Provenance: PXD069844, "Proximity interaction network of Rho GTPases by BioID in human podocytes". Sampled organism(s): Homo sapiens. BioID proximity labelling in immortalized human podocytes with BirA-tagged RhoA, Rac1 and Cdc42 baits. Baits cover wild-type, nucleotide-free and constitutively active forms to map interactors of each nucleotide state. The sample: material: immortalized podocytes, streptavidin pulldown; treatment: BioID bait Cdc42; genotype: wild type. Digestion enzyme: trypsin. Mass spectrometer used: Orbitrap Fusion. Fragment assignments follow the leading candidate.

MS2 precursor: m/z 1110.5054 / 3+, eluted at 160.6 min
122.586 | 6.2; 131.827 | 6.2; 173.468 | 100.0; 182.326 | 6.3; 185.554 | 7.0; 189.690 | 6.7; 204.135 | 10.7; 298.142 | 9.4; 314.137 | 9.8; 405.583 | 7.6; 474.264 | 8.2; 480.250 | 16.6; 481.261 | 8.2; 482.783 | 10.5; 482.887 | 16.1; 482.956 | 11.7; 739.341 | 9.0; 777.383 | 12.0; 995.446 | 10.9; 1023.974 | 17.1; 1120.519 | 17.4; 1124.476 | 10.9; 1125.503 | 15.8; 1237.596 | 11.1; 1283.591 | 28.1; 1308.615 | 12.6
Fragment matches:
mz,ion
204.14,y_2
480.25,y_4
995.45,y_8
1124.48,y_9
1237.60,y_10
1308.62,y_11
1023.97,y_19 2+
777.38,b_6
1120.52,b_9
1283.59,b_10
739.34,b_12-H2O 2+
298.14,internal-PEA
314.14,internal-PDT
Sequences that fit:
- K(cm)SDLFQDDLYPDTAGPEAALEAEEWFEGK | 0.35
Observed mass: 3328.494 Da